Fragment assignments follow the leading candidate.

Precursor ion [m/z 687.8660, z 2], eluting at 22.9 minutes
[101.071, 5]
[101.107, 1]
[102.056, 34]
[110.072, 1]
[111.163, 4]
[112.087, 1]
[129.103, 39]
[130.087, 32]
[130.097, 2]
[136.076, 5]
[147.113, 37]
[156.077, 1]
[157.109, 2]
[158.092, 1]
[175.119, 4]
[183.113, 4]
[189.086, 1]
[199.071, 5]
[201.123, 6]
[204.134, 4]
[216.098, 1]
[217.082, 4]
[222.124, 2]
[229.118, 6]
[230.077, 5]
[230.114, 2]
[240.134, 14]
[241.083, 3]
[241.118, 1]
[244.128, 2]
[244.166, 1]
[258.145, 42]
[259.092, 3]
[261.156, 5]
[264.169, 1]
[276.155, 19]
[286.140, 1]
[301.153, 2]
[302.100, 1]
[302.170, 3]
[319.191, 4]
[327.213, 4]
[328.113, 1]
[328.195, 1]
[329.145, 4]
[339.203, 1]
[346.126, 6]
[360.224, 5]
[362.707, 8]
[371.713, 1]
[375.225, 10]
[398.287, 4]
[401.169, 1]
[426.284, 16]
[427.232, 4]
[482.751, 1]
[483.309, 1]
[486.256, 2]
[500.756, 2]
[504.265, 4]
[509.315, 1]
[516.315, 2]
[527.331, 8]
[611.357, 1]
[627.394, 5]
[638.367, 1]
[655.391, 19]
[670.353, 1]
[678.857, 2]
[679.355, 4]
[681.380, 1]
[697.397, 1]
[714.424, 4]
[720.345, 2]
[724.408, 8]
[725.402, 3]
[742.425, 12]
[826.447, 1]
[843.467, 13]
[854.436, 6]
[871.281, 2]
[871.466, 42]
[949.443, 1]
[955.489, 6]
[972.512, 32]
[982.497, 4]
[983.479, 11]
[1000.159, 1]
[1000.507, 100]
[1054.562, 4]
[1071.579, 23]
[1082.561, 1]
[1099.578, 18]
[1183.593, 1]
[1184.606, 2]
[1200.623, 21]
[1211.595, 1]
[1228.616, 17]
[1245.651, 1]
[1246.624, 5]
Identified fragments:
- Imm-Q, 101.07
- Imm-K, 101.11
- Imm-E, 102.06
- Imm-R-NH3, 112.09
- y1-H2O, 129.10
- y1-NH3, 130.09
- y1, 147.11
- VT-H2O internal, 183.11
- SE-CO internal, 189.09
- SE-H2O internal, 199.07
- VT internal, 201.12
- QS internal, 216.10
- SE internal, 217.08
- EV internal, 229.12
- TQ internal, 230.11
- EE-H2O internal, 241.08
- y2-H2O, 258.15
- EE internal, 259.09
- y2, 276.16
- b6-H2O^2+, 319.19
- b3, 327.21
- SEE-H2O internal, 328.11
- b6^2+, 328.20
- SEE internal, 346.13
- b7-H2O^2+, 362.71
- b7^2+, 371.71
- y3, 375.23
- a4, 398.29
- b4, 426.28
- b8-H2O^2+, 427.23
- y4-H2O, 486.26
- b9^2+, 500.76
- y4, 504.27
- b5-H2O, 509.32
- b5, 527.33
- a6, 627.39
- b6-NH3, 638.37
- b6, 655.39
- precursor-H2O^2+, 678.86
- precursor-NH3^2+, 679.36
- a7, 714.42
- y6, 720.35
- b7-H2O, 724.41
- b7-NH3, 725.40
- b7, 742.43
- a8, 843.47
- b8-NH3, 854.44
- b8, 871.47
- y8, 949.44
- a9, 972.51
- b9-H2O, 982.50
- b9-NH3, 983.48
- b9, 1000.51
- a10, 1071.58
- b10-NH3, 1082.56
- b10, 1099.58
- y11-H2O, 1200.62
- b11-NH3, 1211.60
- b11, 1228.62
Best candidate: RGIVTQSEEVEK - 0.99
PTMs: none
Theoretical neutral mass: 1373.7151 Da
Error: +1.7 ppm
Explained intensity: 86%
Residues whose order the peaks leave open: R1-I3

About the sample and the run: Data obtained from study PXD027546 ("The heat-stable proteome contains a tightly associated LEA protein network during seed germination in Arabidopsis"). The analysed material came from Arabidopsis thaliana. Conditions of this sample: strain: Col-0; genotype: wild type; extract: heat-stable protein fraction. The peptides come from proteins digested with trypsin. For these measurements the instrument was Q Exactive HF and fragmentation was done by HCD.